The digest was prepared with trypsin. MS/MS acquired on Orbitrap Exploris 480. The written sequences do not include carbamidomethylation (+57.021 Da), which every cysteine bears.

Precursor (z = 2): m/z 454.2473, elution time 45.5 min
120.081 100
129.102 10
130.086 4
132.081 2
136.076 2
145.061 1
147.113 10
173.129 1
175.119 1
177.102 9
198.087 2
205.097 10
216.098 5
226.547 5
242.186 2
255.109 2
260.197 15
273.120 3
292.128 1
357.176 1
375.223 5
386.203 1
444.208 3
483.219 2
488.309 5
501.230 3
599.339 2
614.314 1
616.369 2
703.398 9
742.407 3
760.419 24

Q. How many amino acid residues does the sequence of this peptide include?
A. 8 residues.

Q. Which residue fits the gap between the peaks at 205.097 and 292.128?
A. A gap of 87.031 fits serine (S), residue mass 87.032.

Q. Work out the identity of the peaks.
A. 147.113 [y1 +K]; 260.197 [y2 +L]; 375.223 [y3 +D]; 488.309 [y4 +L]; 616.369 [y5 +Q]; 703.398 [y6 +S]; 760.419 [y7 +G]; 205.097 [b2 +FG]; 292.128 [b3 +S]; 129.102 [y1-H2O]; 130.086 [y1-NH3]; 242.186 [y2-H2O]; 599.339 [y5-NH3]; 742.407 [y7-H2O]; 177.102 [a2]; 145.061 [int. GS]; 198.087 [int. SQ-H2O]; 216.098 [int. SQ]; 255.109 [int. GSQ-H2O]; 273.120 [int. GSQ]; 357.176 [int. QLD]; 386.203 [int. GSQL]; 444.208 [int. SQLD]; 120.081 [immonium F]

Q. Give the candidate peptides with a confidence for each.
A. FGSQLDLK - 0.99

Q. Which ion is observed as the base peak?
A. mz=120.081; ion=immonium F; description=the immonium ion of phenylalanine